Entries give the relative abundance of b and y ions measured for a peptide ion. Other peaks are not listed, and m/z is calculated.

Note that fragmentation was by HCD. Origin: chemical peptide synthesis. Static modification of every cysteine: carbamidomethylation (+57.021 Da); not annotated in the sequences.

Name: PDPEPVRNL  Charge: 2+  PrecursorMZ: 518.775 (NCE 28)
moz 939.489; y 12; id y8
moz 824.462; y 100; id y7
moz 727.410; y 9; id y6
moz 598.367; y 84; id y5
moz 501.314; y 1; id y4
moz 470.248; y 8; id y8++
moz 439.182; y 8; id b4
moz 412.735; y 99; id y7++
moz 402.246; y 2; id y3
moz 310.140; y 1; id b3
moz 299.687; y 6; id y5++
moz 213.087; y 46; id b2

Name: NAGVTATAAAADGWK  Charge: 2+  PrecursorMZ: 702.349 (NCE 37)
moz 1218.611; y 6; id y13
moz 1161.590; y 2; id y12
moz 1062.521; y 28; id y11
moz 961.474; y 16; id y10
moz 890.437; y 24; id y9
moz 789.389; y 16; id y8
moz 718.352; y 19; id y7
moz 647.315; y 20; id y6
moz 576.278; y 19; id y5
moz 505.241; y 16; id y4
moz 443.225; y 4; id b5
moz 390.214; y 34; id y3
moz 342.177; y 6; id b4
moz 333.192; y 7; id y2
moz 243.109; y 58; id b3
moz 186.087; y 100; id b2
moz 147.113; y 11; id y1

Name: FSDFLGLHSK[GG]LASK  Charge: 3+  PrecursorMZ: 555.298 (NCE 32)
moz 1167.684; y 6; id y10
moz 1054.600; y 25; id y9
moz 997.579; y 6; id y8
moz 884.495; y 31; id y7
moz 758.910; y 100; id y13++
moz 747.436; y 23; id y6
moz 715.394; y 60; id y12++
moz 660.404; y 8; id y5
moz 657.880; y 32; id y11++
moz 584.346; y 39; id y10++
moz 527.804; y 30; id y9++
moz 442.751; y 10; id y7++
moz 350.135; y 26; id b3
moz 305.182; y 14; id y3
moz 235.108; y 33; id b2
moz 234.145; y 21; id y2
moz 147.113; y 20; id y1

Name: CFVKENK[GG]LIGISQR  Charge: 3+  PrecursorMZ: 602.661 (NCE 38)
moz 1271.707; y 4; id y10
moz 1142.664; y 3; id y9
moz 1133.577; y 2; id b8
moz 1028.621; y 2; id y8
moz 1020.493; y 3; id b7
moz 816.432; y 7; id b13++
moz 786.483; y 23; id y7
moz 778.355; y 9; id b6
moz 700.404; y 5; id y11++
moz 673.399; y 71; id y6
moz 664.312; y 4; id b5
moz 560.315; y 100; id y5
moz 535.270; y 3; id b4
moz 510.750; y 6; id b7++
moz 503.294; y 10; id y4
moz 407.175; y 10; id b3
moz 390.210; y 14; id y3
moz 308.106; y 22; id b2
moz 303.178; y 2; id y2
moz 175.119; y 19; id y1

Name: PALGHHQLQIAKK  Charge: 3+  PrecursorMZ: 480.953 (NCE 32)
moz 1166.643; y 4; id b11
moz 1095.606; y 4; id b10
moz 982.522; y 11; id b9
moz 965.589; y 24; id y8
moz 854.463; y 10; id b8
moz 828.530; y 22; id y7
moz 741.379; y 7; id b7
moz 700.472; y 25; id y6
moz 672.399; y 100; id y12++
moz 647.873; y 3; id b12++
moz 636.880; y 66; id y11++
moz 613.320; y 16; id b6
moz 587.388; y 11; id y5
moz 583.825; y 5; id b11++
moz 580.338; y 34; id y10++
moz 551.828; y 21; id y9++
moz 548.307; y 12; id b10++
moz 491.764; y 63; id b9++
moz 483.298; y 35; id y8++
moz 476.262; y 27; id b5
moz 459.329; y 15; id y4
moz 427.735; y 14; id b8++
moz 371.193; y 30; id b7++
moz 346.245; y 20; id y3
moz 339.203; y 4; id b4
moz 307.164; y 11; id b6++
moz 282.181; y 8; id b3
moz 275.208; y 27; id y2
moz 169.097; y 51; id b2
moz 147.113; y 41; id y1

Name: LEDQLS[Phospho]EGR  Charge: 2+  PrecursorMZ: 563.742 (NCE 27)
moz 1013.394; y 20; id y8
moz 884.351; y 100; id y7
moz 641.265; y 13; id y5
moz 599.304; y 4; id b5
moz 528.181; y 39; id y4
moz 507.200; y 5; id y8++
moz 486.219; y 16; id b4
moz 442.679; y 7; id y7++
moz 361.183; y 13; id y3
moz 358.161; y 22; id b3
moz 243.134; y 100; id b2
moz 232.140; y 19; id y2
moz 175.119; y 6; id y1

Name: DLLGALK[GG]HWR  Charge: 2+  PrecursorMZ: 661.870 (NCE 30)
moz 1148.621; y 6; id b9
moz 1094.622; y 25; id y8
moz 981.538; y 100; id y7
moz 962.542; y 8; id b8
moz 924.516; y 22; id y6
moz 853.479; y 33; id y5
moz 825.483; y 5; id b7
moz 740.395; y 32; id y4
moz 604.357; y 16; id y9++
moz 583.345; y 4; id b6
moz 547.815; y 81; id y8++
moz 498.257; y 33; id y3
moz 491.272; y 51; id y7++
moz 470.261; y 13; id b5
moz 462.762; y 13; id y6++
moz 427.243; y 6; id y5++
moz 399.224; y 9; id b4
moz 361.198; y 24; id y2
moz 342.202; y 8; id b3
moz 229.118; y 48; id b2
moz 175.119; y 15; id y1

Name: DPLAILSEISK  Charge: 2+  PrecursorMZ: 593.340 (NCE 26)
moz 1039.567; y 1; id b10
moz 973.593; y 25; id y9
moz 952.535; y 2; id b9
moz 860.509; y 92; id y8
moz 839.451; y 1; id b8
moz 789.472; y 100; id y7
moz 710.408; y 3; id b7
moz 676.388; y 72; id y6
moz 623.376; y 13; id b6
moz 563.304; y 38; id y5
moz 535.826; y 17; id y10++
moz 510.292; y 31; id b5
moz 487.300; y 3; id y9++
moz 476.271; y 8; id y4
moz 397.208; y 79; id b4
moz 347.229; y 6; id y3
moz 326.171; y 57; id b3
moz 234.145; y 10; id y2
moz 213.087; y 27; id b2
moz 147.113; y 4; id y1

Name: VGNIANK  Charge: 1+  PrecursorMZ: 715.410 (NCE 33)
moz 616.341; y 12; id y6
moz 569.304; y 4; id b6
moz 559.320; y 8; id y5
moz 455.261; y 18; id b5
moz 445.277; y 14; id y4
moz 384.224; y 18; id b4
moz 332.193; y 59; id y3
moz 271.140; y 100; id b3
moz 261.156; y 46; id y2
moz 157.097; y 5; id b2
moz 147.113; y 11; id y1

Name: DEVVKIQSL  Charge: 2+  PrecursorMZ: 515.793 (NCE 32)
moz 899.483; y 3; id b8
moz 812.451; y 5; id b7
moz 786.508; y 27; id y7
moz 687.440; y 45; id y6
moz 684.393; y 7; id b6
moz 588.372; y 32; id y5
moz 460.277; y 4; id y4
moz 443.214; y 6; id b4
moz 347.193; y 8; id y3
moz 344.145; y 26; id b3
moz 245.077; y 100; id b2
moz 219.134; y 24; id y2
moz 132.102; y 18; id y1